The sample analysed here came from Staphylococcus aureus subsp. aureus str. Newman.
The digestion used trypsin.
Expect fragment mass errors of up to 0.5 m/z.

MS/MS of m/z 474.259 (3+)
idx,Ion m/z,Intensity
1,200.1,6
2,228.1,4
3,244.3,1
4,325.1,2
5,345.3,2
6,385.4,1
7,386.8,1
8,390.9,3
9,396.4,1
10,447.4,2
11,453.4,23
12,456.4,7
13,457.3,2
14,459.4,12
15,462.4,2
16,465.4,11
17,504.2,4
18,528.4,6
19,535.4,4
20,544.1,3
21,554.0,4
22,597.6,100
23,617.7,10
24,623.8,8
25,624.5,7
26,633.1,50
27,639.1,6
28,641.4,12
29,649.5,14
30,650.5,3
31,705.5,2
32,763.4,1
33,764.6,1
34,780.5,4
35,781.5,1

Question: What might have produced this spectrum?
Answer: [+57.0215]-VASVNIMNYKPK
ID confidence: good

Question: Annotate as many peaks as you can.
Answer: {"228.1": "b2", "244.3": "y2", "390.9": "y6++", "504.2": "y8++", "528.4": "b5", "535.4": "y4", "554.0": "y9++", "597.6": "y10++", "623.8": "y11-H2O++", "633.1": "y11++", "641.4": "b6", "649.5": "y5", "650.5": "y5 13C", "780.5": "y6", "781.5": "y6 13C"}

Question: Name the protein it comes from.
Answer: Large ribosomal subunit protein uL23 (rplW, A6QJ90), residues 50 to 61.

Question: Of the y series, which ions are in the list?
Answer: y2, y4, y5, y6, y8, y9, y10 and y11.